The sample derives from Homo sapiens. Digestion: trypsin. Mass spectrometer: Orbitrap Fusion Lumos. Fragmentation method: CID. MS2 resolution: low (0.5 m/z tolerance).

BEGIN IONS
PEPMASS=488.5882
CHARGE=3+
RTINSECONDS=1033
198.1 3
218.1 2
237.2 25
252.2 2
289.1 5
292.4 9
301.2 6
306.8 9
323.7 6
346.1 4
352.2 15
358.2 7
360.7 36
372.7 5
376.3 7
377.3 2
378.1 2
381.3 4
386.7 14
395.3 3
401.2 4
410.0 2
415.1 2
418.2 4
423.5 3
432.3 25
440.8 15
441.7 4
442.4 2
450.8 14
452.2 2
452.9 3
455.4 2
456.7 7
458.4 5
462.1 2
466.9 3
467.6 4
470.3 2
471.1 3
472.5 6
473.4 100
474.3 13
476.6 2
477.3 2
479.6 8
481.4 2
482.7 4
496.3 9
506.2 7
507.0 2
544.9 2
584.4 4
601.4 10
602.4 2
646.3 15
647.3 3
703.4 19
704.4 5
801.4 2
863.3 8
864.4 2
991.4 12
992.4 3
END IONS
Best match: [TMT6plex]-QQC[Carbamidomethyl]GC[Carbamidomethyl]QPK[TMT6plex] - 0.99
Modified residues: a TMT 6/10/11-plex tag on the N-terminus, carbamidomethylation on C3, carbamidomethylation on C5 and a TMT 6/10/11-plex tag on K8
Formula: C54[13C]8H104N16[15N]2O18S2
Monoisotopic mass: 1462.7426 Da
Error: +0.1 ppm
Share of listed intensity explained: 58%
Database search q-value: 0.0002
Source protein: Diacylglycerol kinase epsilon (DGKE, P52429)
Location: 143-150
Species: Homo sapiens
Observed mass: 1462.743 Da
Residues whose order the peaks leave open: Q1-C3
Peak labels: 473.4 y2, 432.3 b5^2+, 237.2 y2^2+, 703.4 b4, 352.2 b4^2+, 646.3 b3, 474.3 y2 isotope, 991.4 b6, 601.4 y3, 496.3 b6^2+, 863.3 b5, 376.3 y1, 301.2 y3^2+, 458.4 a2, 704.4 b4 isotope, 381.3 y4^2+, 584.4 y3-NH3, 647.3 b3 isotope, 992.4 b6 isotope, 602.4 y3 isotope, 410.0 y5^2+, 864.4 b5 isotope, 377.3 y1 isotope